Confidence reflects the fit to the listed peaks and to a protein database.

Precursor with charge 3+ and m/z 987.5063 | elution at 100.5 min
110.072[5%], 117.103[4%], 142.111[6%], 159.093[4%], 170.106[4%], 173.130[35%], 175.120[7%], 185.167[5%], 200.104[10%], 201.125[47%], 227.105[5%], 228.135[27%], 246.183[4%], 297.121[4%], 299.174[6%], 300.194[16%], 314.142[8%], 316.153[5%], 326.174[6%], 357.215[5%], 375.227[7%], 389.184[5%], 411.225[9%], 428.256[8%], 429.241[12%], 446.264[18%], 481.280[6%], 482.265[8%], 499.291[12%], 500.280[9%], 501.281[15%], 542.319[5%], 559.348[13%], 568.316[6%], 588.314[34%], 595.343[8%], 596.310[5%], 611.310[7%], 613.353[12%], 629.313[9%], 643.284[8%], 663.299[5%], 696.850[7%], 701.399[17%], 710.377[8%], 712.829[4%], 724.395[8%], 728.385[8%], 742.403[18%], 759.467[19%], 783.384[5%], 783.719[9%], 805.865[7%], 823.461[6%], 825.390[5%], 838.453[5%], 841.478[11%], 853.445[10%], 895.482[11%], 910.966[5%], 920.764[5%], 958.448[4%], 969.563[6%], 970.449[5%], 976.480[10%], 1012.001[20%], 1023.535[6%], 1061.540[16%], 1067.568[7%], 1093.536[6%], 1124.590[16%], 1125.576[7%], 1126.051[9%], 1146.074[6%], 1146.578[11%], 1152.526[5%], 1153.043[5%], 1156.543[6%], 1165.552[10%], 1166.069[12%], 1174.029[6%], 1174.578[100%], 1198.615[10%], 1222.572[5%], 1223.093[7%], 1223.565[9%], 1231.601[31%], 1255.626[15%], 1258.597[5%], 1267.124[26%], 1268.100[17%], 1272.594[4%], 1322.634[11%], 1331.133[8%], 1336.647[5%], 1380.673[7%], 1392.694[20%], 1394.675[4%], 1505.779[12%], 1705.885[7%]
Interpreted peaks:
1174.578  y20++
201.125  b2
173.130  a2
588.314  y5
1231.601  y21++
228.135  int VQ
1267.124  y22++
1392.694  y11
1012.001  y17++
701.399  y6
1061.540  y18++
1124.590  y9
300.194  b3
501.281  y4
1255.626  y10
1166.069  y20-NH3++
499.291  b5
429.241  int DSII
1505.779  y12
895.482  y7
1322.634  y23-NH3++
200.104  int QA
976.480  y16++
853.445  b16++
1126.051  y19++
411.225  b4-NH3
710.377  b7
1331.133  y23++
482.265  b5-NH3
428.256  b4
643.284  int PEVAMD
1223.093  y21-NH3++
1380.673  y24++
175.120  y1
1705.885  b16
696.850  y11++
326.174  int PEV
299.174  int VQA
481.280  b5-H2O
1023.535  y8
227.105  int PE
110.072  H immonium
910.966  y15++
316.153  int DSI
1258.597  y22-NH3++
596.310  b6-NH3
Leading candidate: SLVQANPEVAMDSIIHMTQH[+57.0215]ISPTQR - moderate, 75%
Measured neutral mass: 2959.497 Da

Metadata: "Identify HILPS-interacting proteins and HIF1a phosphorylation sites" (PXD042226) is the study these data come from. The origin of the sample is Homo sapiens. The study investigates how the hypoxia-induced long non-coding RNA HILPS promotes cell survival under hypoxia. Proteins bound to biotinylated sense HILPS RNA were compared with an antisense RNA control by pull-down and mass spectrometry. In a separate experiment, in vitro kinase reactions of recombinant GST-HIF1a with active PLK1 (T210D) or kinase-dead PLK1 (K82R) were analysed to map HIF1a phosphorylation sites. Protease for the digest: trypsin. Spectra from Q Exactive, fragmentation method HCD.